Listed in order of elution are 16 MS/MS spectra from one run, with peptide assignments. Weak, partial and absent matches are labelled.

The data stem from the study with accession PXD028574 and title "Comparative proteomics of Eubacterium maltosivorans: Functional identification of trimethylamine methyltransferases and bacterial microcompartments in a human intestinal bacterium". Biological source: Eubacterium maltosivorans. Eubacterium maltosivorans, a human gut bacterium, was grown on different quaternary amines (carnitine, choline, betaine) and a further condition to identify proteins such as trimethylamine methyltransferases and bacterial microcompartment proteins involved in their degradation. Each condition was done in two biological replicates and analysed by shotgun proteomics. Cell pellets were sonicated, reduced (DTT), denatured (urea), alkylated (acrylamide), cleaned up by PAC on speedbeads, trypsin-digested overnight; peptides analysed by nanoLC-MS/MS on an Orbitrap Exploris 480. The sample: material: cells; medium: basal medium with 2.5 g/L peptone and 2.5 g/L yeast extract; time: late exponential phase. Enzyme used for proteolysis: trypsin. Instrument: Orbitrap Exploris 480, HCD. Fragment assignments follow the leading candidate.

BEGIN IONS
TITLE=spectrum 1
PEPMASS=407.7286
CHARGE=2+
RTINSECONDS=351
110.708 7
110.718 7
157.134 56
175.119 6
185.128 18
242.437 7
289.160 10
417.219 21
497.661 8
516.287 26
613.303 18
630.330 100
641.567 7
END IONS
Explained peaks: y1+ +R = 175.12; y2+ +N = 289.16; y3+ +Q = 417.22; y4+ +V = 516.29; y5+ +N = 630.33; b2+ +AL = 185.13; y5-NH3+ = 613.30; a2+ = 157.13
Top hit: ALNVQNR
Probability: 99%
Also possible: none
Monoisotopic mass: 813.4457 Da | Precursor error: -3.7 ppm

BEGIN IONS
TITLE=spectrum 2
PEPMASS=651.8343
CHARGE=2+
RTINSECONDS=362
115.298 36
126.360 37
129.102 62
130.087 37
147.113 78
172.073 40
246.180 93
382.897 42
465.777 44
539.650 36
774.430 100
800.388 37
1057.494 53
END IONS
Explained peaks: y1+ +K = 147.11; y2+ +V = 246.18; y7+ = 774.43; b2+ +GN = 172.07; b8+ = 800.39; b10+ +QE = 1057.49; y1-H2O+ = 129.10; y1-NH3+ = 130.09
Top hit: GNNDKSAIQEVK
Probability: 90%
Also possible: none
Monoisotopic mass: 1301.6575 Da | Precursor error: -2.7 ppm

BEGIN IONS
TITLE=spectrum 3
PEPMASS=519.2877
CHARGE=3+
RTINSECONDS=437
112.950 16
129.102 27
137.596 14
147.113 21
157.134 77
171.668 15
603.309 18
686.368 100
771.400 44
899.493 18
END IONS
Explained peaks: y1+ +K = 147.11; y5+ = 603.31; y7+ +PA = 771.40; y8+ +K = 899.49; y13++ = 686.37; y1-H2O+ = 129.10; a2+ = 157.13
Top hit: ALGTGEKKPAPEMVK
Probability: 90%
Also possible: none
Monoisotopic mass: 1554.8440 Da | Precursor error: -1.7 ppm

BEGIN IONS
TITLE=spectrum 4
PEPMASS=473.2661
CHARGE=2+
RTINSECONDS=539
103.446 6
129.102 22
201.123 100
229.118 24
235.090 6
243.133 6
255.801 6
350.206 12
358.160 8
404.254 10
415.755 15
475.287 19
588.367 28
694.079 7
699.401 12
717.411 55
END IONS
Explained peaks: y3+ +KEK = 404.25; y4+ +A = 475.29; y5+ +L = 588.37; y6+ +E = 717.41; y7++ +L = 415.76; b2+ +DL = 229.12; b3+ +E = 358.16; y1-H2O+ = 129.10; y6-H2O+ = 699.40; y6-H2O++ = 350.21; a2+ = 201.12; internal-LE = 243.13
Top hit: DLELAKEK
Probability: 99%
Also possible: none
Monoisotopic mass: 944.5179 Da | Precursor error: -0.2 ppm

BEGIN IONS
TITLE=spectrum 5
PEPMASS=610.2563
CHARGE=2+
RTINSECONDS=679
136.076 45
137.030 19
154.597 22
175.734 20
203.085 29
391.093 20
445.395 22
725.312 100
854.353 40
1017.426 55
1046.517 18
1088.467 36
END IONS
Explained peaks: y7+ = 725.31; y8+ +E = 854.35; y9+ +Y = 1017.43; y10+ +A = 1088.47; b2+ +MA = 203.09; immonium Y = 136.08
Top hit: MAYEGGDYASR
Probability: 90%
Also possible: none
Monoisotopic mass: 1218.4975 Da | Precursor error: +0.4 ppm

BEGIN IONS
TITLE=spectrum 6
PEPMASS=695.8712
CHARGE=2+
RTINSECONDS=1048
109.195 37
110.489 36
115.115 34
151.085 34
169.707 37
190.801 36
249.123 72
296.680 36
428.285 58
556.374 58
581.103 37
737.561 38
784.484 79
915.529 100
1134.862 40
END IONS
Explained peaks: y4+ = 428.29; y5+ +K = 556.37; y7+ +EV = 784.48; y8+ +M = 915.53; a2+ = 249.12
Top hit: EFAQMEVKPIAK
Probability: 90%
Also possible: none
Monoisotopic mass: 1389.7326 Da | Precursor error: -3.4 ppm

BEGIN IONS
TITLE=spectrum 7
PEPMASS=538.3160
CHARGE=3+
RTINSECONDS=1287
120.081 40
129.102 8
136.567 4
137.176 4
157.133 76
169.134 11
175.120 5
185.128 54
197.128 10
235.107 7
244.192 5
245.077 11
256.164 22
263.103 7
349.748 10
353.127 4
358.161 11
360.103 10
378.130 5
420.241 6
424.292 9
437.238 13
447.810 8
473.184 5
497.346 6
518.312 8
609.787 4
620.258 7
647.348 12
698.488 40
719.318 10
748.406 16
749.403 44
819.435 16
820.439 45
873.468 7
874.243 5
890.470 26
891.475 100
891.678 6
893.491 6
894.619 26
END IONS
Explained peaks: y6+ = 698.49; y6++ = 349.75; y8+ +PV = 894.62; y8++ = 447.81; y9++ +V = 497.35; b2+ +FD = 263.10; b3+ +D = 378.13; b5+ +EI = 620.26; b6+ +V = 719.32; y1-H2O+ = 129.10; a2+ = 235.11; internal-DEI = 358.16; internal-DDE = 360.10; internal-VPVK = 424.29; internal-DDEI = 473.18; immonium F = 120.08
Top hit: FDDEIVPVPVKVKK
Probability: 90%
Also possible: none
Monoisotopic mass: 1611.9236 Da | Precursor error: +1.6 ppm
Likely interfering peptide: ALAATEVIMR [z=2] - y1+ = 175.12; b2+ = 185.13; b3+ = 256.16; y4+ = 518.31; y6+ = 748.41; y7+ = 819.44

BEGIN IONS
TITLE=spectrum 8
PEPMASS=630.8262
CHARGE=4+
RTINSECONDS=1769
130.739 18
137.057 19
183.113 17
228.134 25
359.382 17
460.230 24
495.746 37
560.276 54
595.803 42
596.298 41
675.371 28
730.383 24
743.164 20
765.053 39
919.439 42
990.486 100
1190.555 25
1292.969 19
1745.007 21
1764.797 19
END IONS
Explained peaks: y6+ = 675.37; y8+ +DE = 919.44; y8++ = 460.23; y9+ +A = 990.49; y9++ = 495.75; y20+++ = 765.05; b2+ +IN = 228.13; internal-PYRIEA = 730.38
Top hit: INPYRIEAPYEAIADETGDKVR
Probability: 60%
Also possible: anything else (40%)

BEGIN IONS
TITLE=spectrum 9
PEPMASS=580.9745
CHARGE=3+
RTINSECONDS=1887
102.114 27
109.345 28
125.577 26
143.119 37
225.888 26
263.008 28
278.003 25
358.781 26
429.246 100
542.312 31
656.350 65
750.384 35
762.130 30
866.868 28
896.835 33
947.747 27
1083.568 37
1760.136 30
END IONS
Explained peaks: y4+ = 429.25; y12++ = 656.35; y14++ +GM = 750.38
Top hit: AGLGMVEGFTHVIPNAK
Probability: 60%
Also possible: anything else (40%)

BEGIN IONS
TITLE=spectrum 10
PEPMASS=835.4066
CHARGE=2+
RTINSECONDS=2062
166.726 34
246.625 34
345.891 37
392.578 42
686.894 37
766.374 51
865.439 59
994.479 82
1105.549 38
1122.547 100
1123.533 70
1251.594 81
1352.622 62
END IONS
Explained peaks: y6+ = 766.37; y7+ +V = 865.44; y8+ +E = 994.48; y9+ +Q = 1122.55; y10+ +E = 1251.59; y11+ +T = 1352.62
Top hit: FGLTEQEVTDEVFR
Probability: 90%
Also possible: none
Monoisotopic mass: 1668.7995 Da | Precursor error: -0.5 ppm

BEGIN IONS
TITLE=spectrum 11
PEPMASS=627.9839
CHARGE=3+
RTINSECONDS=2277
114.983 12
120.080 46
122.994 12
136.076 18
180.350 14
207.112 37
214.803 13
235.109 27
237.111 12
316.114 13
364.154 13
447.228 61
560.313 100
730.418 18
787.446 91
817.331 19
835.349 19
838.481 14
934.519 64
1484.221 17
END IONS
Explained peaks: y4+ = 447.23; y5+ +I = 560.31; y7+ +GI = 730.42; y8+ +G = 787.45; y9+ +F = 934.52; b2+ +AY = 235.11; b3+ +E = 364.15; b8+ = 835.35; b8-H2O+ = 817.33; a2+ = 207.11; internal-EAD = 316.11; immonium F = 120.08; immonium Y = 136.08
Top hit: AYEADPTSIFGGIIASNR
Probability: 90%
Also possible: none
Monoisotopic mass: 1880.9268 Da | Precursor error: +1.6 ppm

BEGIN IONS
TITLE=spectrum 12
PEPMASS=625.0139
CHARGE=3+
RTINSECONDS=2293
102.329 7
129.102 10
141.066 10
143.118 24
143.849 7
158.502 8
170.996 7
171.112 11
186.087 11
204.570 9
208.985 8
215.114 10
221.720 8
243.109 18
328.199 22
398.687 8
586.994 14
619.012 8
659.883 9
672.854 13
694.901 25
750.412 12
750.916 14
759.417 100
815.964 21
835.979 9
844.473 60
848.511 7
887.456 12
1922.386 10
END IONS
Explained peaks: y12++ = 694.90; y13++ +E = 759.42; y14++ +I = 815.96; y15++ +G = 844.47; y16+++ +A = 586.99; b3+ +GGA = 186.09; b4+ +G = 243.11; y1-H2O+ = 129.10; y13-H2O++ = 750.41; a4+ = 215.11; parent-H2O+++ = 619.01; internal-GI-CO = 143.12; internal-GI = 171.11; y13-H2O++ isotope = 750.92
Top hit: GGAGIEALRLELEKMTGK
Probability: 60%
Also possible: anything else (40%)

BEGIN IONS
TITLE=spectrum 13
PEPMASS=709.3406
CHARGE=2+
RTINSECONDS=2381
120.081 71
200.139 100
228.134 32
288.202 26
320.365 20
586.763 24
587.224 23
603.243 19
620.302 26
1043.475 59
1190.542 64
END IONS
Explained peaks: y2+ +LR = 288.20; y9+ = 1043.48; y10+ +F = 1190.54; b2+ +NI = 228.13; y5-NH3+ = 620.30; y10-H2O++ = 586.76; a2+ = 200.14; immonium F = 120.08
Top hit: NIFGSDFSFDLR
Probability: 90%
Also possible: none
Monoisotopic mass: 1416.6674 Da | Precursor error: -0.5 ppm

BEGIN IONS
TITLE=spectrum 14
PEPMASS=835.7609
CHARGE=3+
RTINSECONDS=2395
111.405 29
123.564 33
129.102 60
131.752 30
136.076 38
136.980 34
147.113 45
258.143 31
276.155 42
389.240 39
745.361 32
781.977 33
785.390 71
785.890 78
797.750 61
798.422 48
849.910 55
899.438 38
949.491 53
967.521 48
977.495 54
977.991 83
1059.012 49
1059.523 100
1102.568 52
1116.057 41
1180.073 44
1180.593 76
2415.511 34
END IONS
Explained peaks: y1+ +K = 147.11; y2+ +E = 276.16; y3+ +I = 389.24; b13++ = 785.39; b14++ +E = 849.91; b15++ +V = 899.44; b17++ +VG = 977.50; b18++ +Y = 1059.01; b20++ +IE = 1180.07; y1-H2O+ = 129.10; y2-H2O+ = 258.14; immonium Y = 136.08; b13++ isotope = 785.89; b17++ isotope = 977.99; b18++ isotope = 1059.52
Top hit: DRDTMEQVRLPIDEVVGYIEK
Probability: 90%
Also possible: none
Monoisotopic mass: 2504.2581 Da | Precursor error: +1.1 ppm

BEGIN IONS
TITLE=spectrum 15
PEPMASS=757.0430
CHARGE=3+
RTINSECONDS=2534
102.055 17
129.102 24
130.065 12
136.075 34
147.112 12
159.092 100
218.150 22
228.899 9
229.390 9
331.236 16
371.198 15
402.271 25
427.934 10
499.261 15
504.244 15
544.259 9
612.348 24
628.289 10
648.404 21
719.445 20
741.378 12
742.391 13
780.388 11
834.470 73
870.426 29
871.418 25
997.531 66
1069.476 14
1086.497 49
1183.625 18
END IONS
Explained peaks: y1+ +K = 147.11; y2+ +A = 218.15; y3+ +I = 331.24; y4+ +A = 402.27; y6+ +FV = 648.40; y7+ +A = 719.45; y8+ +D = 834.47; y9+ +Y = 997.53; y10+ +W = 1183.63; b4+ = 371.20; b5+ +Q = 499.26; b6+ +L = 612.35; b7+ +E = 741.38; b8+ +E = 870.43; b10+ +TD = 1086.50; y1-H2O+ = 129.10; b10-NH3+ = 1069.48; b11-NH3++ = 628.29; immonium E = 102.06; immonium Y = 136.08; immonium W = 159.09
Top hit: NAKGQLEETDWYDAFVAIAK
Probability: 99%
Also possible: none
Monoisotopic mass: 2268.1063 Da | Precursor error: +0.4 ppm

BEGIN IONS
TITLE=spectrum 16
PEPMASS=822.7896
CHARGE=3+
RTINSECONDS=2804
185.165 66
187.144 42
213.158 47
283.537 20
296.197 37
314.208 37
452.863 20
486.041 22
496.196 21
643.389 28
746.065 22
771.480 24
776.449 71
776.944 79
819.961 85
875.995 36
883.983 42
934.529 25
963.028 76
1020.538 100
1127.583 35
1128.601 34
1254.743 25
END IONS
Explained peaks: y7+ = 643.39; y8+ +K = 771.48; y13+ = 1254.74; y16++ +PAE = 776.45; y17++ +S = 819.96; y18++ +Q = 883.98; y19++ +T = 934.53; y20++ +G = 963.03; y21++ +D = 1020.54; y23++ +TI = 1127.58; b2+ +LV = 213.16; b3+ +T = 314.21; b3-H2O+ = 296.20; a2+ = 185.17; y16++ isotope = 776.94
Top hit: LVTIDGTQSPAEVAEAIKVALGGAR
Probability: 90%
Also possible: none
Monoisotopic mass: 2465.3490 Da | Precursor error: -0.8 ppm